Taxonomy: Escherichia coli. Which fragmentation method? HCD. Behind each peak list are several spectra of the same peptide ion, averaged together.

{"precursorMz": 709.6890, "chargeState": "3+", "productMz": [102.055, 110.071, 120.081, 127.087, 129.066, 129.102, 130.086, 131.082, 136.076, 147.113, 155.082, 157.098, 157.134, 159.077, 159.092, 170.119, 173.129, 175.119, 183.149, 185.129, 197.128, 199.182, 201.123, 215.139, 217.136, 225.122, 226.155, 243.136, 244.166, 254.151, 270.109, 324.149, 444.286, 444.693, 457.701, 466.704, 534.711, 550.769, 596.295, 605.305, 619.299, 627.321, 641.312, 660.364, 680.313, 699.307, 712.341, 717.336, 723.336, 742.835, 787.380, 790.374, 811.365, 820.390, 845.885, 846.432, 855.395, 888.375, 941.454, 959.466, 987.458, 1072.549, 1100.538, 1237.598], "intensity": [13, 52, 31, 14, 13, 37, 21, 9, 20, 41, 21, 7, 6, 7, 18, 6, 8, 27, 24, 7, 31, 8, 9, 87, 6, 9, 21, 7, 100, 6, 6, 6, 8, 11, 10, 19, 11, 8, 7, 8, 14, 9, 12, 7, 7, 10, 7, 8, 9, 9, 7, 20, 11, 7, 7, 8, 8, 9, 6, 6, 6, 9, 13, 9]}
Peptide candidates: {"EIGPLATPDVLHWTDSLPK and a potassium ion in place of a proton (+37.956 Da), position not fixed by the fragments": "good, 90%"}
Protein: Acetyl-coenzyme A synthetase (acs, P27550)
Position in protein: 586-604
Protein's organism: Escherichia coli
Labelled peaks:
110.071,imm H
129.102,y1-H2O
130.086,y1-NH3
147.113,y1
159.092,imm W
226.155,y2-H2O
244.166,y2
444.286,y4
619.299,b6
641.312,b12^2
660.364,y6
846.432,y7